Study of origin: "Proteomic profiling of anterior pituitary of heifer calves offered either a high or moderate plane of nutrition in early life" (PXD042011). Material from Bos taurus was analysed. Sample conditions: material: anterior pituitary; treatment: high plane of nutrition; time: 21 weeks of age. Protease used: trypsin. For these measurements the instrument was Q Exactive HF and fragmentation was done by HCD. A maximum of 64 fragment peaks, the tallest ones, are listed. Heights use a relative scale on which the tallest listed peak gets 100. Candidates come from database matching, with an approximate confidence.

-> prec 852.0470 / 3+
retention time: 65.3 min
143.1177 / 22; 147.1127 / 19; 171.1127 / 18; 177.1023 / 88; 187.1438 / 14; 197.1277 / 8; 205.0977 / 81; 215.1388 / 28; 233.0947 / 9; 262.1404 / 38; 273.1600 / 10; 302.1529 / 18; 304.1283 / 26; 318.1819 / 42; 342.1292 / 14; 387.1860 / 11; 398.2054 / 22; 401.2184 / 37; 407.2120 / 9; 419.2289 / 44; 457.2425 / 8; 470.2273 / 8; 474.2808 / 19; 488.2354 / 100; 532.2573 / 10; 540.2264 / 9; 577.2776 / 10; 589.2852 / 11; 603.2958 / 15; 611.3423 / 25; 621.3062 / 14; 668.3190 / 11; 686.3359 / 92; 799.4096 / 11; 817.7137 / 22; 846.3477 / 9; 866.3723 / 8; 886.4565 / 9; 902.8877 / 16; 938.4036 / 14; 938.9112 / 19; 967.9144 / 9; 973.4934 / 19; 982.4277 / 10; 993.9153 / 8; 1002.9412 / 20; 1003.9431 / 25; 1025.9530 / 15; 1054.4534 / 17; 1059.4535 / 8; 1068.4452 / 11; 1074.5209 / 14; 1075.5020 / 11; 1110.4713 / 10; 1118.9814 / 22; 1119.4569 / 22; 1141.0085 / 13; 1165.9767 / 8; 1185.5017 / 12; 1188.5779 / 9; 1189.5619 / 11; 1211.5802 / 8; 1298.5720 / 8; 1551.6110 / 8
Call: GFITMALNSC[+305.0682]HTSSLPTPEDK
Reliability: very likely
PTMs: glutathionylation on C10
Chemical formula: C106H168N28O39S3
Theoretical neutral mass: 2553.1186 Da
Precursor error: +0.2 ppm
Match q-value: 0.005
Neutral mass: 2553.119 Da
Annotated peaks: 147.1127 is y1 | 177.1023 is a2 | 187.1438 is internal IT-CO | 197.1277 is internal IT-H2O | 205.0977 is b2 | 215.1388 is internal IT | 233.0947 is internal TM | 262.1404 is y2 | 318.1819 is b3 | 342.1292 is internal PED | 401.2184 is b4-H2O | 419.2289 is b4 | 470.2273 is y4-H2O | 488.2354 is y4 | 532.2573 is b5-H2O | 540.2264 is internal PTPED | 589.2852 is y5 | 603.2958 is b6-H2O | 621.3062 is b6 | 668.3190 is y6-H2O | 686.3359 is y6 | 799.4096 is y7 | 886.4565 is y8 | 973.4934 is y9 | 1002.9412 is y16++ | 1059.4535 is y17-H2O++ | 1068.4452 is y17++ | 1074.5209 is y10 | 1110.4713 is y18-NH3++ | 1118.9814 is y18++ | 1211.5802 is y11